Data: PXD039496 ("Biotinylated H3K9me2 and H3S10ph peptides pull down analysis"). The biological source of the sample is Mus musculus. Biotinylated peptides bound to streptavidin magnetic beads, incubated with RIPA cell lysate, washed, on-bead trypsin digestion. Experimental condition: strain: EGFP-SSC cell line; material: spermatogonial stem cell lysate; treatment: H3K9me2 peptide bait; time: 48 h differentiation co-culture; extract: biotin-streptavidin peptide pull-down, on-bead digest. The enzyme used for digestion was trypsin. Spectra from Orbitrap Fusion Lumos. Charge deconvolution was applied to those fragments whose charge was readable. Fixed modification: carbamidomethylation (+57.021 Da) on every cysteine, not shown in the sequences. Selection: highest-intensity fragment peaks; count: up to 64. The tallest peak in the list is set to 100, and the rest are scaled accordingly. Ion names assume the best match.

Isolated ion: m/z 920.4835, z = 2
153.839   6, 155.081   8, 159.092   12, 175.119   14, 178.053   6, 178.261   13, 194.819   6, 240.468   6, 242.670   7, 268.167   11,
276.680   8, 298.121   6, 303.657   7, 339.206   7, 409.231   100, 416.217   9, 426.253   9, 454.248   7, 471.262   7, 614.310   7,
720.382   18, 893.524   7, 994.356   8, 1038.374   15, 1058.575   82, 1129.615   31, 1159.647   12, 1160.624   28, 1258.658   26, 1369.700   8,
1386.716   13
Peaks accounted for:
  175.119 y1 +R
  409.231 y3 +PH
  720.382 y6 +PVD
  1058.575 y9 +PQL
  1129.615 y10 +A
  1258.658 y11 +E
  1386.716 y12 +Q
  155.081 b2 +GP
  268.167 b3 +I
  454.248 b4 +W
  1369.700 y12-NH3
  426.253 a4
  339.206 int. PQL
  159.092 W immonium
Leading candidate: GPIWQEAPQLPVDPHR - 0.90
Mods: none; Precursor mass error: +5.3 ppm; Backbone bonds with an ion: 9 of 15; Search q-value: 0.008; Neutral mass: 1838.952 Da